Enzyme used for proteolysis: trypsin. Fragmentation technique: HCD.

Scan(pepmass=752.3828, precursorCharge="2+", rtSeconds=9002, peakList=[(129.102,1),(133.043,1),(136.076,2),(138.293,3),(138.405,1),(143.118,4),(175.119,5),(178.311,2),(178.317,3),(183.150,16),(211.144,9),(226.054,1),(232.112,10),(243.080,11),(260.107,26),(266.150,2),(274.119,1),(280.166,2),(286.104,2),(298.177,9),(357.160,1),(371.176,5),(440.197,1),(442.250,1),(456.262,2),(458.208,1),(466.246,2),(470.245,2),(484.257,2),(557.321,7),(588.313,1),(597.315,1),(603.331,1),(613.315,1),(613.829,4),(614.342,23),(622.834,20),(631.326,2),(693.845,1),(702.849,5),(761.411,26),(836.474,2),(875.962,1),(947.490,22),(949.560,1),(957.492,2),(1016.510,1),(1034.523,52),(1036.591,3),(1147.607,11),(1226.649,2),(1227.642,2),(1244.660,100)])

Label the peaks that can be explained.
imm(C(cam))	133.043
y1	175.119
internal PL-CO	183.150
internal PL	211.144
a2	232.112
b2	260.107
internal SW	274.119
internal PLS-H2O	280.166
internal PLS	298.177
b3	357.160
internal C[+57.0215]PL	371.176
a4	442.250
internal C[+57.0215]PLS	458.208
b4	470.245
internal PLSW	484.257
y4	557.321
y5-NH3	597.315
y10-H2O++	613.829
y5	614.342
y10++	622.834
internal PLSWF	631.326
y11-H2O++	693.845
y11++	702.849
y6	761.411
y7	947.490
y8-H2O	1016.510
y8	1034.523
y9	1147.607
y10-H2O	1226.649
y10-NH3	1227.642
y10	1244.660

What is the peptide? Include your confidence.
VC[+57.0215]PLSWFGPWVR - 0.99